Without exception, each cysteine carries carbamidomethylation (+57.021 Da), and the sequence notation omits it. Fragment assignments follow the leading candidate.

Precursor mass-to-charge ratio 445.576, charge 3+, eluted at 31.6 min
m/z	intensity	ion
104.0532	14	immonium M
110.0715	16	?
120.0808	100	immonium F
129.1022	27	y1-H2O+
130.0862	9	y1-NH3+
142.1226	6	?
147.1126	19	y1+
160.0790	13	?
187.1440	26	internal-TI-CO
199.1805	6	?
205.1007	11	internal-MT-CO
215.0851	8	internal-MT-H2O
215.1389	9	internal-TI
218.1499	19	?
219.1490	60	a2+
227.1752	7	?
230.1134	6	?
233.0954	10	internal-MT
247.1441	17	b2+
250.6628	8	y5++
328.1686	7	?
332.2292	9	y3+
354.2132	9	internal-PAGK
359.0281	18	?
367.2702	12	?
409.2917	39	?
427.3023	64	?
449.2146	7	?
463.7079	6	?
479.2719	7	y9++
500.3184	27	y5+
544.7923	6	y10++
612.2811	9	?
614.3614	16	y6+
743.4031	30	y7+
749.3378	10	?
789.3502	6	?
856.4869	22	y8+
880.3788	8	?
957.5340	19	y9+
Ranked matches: {"FVMTIENPAGKK": 0.99}
Theoretical neutral mass: 1333.7064 Da
Explained intensity: 64%
Protein: Titin (TTN, Q8WZ42)
Taxon: Homo sapiens
Order not shown by the fragments: F1-V2, P8-A9, G10-K11

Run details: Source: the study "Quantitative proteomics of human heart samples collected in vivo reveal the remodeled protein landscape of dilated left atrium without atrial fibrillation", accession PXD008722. Species sampled: Homo sapiens. The sample: material: right atrium biopsy; clinical group: mitral valve regurgitation; fraction: 5. Cleavage enzyme: trypsin. Data were collected with HCD fragmentation on Q Exactive.